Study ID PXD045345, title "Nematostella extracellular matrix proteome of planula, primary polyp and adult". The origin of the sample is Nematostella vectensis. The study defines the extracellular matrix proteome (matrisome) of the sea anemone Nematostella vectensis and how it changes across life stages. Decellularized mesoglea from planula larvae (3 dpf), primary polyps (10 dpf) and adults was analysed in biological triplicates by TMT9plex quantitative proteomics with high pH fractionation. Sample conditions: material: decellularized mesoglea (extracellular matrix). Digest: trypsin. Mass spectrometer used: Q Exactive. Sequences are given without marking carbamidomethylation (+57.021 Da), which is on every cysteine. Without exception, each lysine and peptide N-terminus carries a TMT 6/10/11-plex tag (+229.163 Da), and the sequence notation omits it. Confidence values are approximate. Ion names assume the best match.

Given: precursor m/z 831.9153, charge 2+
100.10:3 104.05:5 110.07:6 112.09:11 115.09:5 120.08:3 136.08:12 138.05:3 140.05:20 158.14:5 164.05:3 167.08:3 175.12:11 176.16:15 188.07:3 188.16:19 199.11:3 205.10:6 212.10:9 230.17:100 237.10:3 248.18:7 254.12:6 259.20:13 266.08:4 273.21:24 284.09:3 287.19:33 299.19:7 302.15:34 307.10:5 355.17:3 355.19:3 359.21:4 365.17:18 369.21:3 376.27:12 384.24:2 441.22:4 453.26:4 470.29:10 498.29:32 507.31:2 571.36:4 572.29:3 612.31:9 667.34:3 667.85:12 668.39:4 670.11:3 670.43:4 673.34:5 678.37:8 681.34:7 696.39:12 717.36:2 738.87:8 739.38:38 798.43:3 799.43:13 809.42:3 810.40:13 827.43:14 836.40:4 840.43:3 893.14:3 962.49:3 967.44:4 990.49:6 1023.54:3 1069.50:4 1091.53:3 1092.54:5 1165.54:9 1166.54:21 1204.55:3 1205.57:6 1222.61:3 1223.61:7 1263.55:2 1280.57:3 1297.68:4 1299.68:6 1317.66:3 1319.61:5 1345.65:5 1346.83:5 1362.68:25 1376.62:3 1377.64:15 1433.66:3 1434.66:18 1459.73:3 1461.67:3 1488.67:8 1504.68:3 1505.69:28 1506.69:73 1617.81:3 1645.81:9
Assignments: 205.10 = y1 +W, 302.15 = y2 +P, 572.29 = y4 +NR, 673.34 = y5 +T, 836.40 = y6 +Y, 967.44 = y7 +M, 1165.54 = y9 +PT, 287.19 = b1 +G, 384.24 = b2 +P, 498.29 = b3 +N, 696.39 = b5 +PT, 827.43 = b6 +M, 990.49 = b7 +Y, 1091.53 = b8 +T, 1205.57 = b9 +N, 681.34 = b10(2+) +R, 441.22 = y3-NH3, 678.37 = b5-H2O, 809.42 = b6-H2O, 810.40 = b6-NH3, 259.20 = a1, 470.29 = a3, 668.39 = a5, 799.43 = a6, 962.49 = a7, 104.05 = Imm-M, 112.09 = Imm-R-NH3, 136.08 = Imm-Y, 230.17 = whole tag
Peptide call: GPNPTMYTNRPW
Probability: 99%
Modifications: only the fixed ones
Molecular formula: C72[13C]4H112N19[15N]O20S
Precursor mass error: -1.6 ppm
Intensity explained: 39%
Bonds covered: 10 of 11
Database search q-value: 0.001
Taxon: Nematostella vectensis
Precursor neutral mass: 1661.816 Da
Order taken from the database: P4-T5